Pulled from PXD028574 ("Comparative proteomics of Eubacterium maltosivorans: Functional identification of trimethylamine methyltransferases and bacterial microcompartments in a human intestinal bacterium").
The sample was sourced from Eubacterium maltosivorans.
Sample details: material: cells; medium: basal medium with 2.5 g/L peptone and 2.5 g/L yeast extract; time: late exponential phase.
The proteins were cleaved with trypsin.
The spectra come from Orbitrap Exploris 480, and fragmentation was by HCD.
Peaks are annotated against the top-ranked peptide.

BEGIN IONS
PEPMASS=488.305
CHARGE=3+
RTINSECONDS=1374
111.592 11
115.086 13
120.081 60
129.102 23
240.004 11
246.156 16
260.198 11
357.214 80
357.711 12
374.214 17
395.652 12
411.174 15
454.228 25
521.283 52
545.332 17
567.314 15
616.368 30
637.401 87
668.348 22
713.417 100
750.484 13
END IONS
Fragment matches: y1-H2O = 129.10 | y2 = 260.20 | y7²⁺ = 357.21 | int. PAGVE = 454.23 | y5 = 545.33 | int. PAGVEI = 567.31 | y6 = 616.37 | b7 = 637.40 | y7 = 713.42 | b8 = 750.48
Assignment: IGKAPVAIPAGVEIK, probable
Formula: C68H119N17O18
Theoretical neutral mass: 1461.8919 Da
Share of listed intensity explained: 63%
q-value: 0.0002
Precursor neutral mass: 1461.893 Da
Residues whose order the peaks leave open: I1-A7, G11-E13, I14-K15